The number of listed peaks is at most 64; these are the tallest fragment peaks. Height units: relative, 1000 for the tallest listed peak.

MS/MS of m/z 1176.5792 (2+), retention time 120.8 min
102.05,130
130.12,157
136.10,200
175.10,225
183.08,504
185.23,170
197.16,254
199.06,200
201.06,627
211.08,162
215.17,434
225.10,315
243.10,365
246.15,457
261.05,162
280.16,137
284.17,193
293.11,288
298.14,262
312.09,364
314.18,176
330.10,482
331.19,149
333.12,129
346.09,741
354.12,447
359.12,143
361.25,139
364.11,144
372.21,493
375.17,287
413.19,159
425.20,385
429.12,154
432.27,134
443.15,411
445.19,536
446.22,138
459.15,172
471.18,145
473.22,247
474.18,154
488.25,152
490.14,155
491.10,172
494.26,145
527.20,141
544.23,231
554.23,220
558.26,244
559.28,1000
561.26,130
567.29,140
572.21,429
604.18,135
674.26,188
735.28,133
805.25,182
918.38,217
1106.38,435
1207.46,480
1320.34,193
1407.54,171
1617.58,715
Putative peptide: EIEAEYPISITGMLMDAIEAR
Probability: 99%
PTMs: none
Explained intensity: 47%
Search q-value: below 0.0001
Stretches of unproven order: E1-I2, P7-I8, S9-I10, G12-M13
Labelled peaks:
102.05  a1
136.10  imm(Y)
175.10  y1
215.17  a2
225.10  b2-18
243.10  b2
246.15  y2
354.12  b3-18
372.21  b3
375.17  y3
425.20  b4-18
443.15  b4
471.18  y4-17
488.25  y4
544.23  a5
554.23  b5-18
559.28  y5
572.21  b5
604.18  y11^2
674.26  y6
735.28  b6
805.25  y7
918.38  y8
1106.38  y10
1207.46  y11
1407.54  y13

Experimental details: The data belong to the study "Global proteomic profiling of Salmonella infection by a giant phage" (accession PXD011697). Species: Salmonella phage SPN3US. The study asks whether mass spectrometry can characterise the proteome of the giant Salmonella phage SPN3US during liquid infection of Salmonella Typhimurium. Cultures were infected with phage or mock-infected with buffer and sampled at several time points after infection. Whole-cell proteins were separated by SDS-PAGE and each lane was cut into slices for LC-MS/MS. Proteins were subjected to digestion with trypsin. Instrument: Orbitrap Fusion Lumos. The fragment scans are low resolution (about ±0.5 m/z).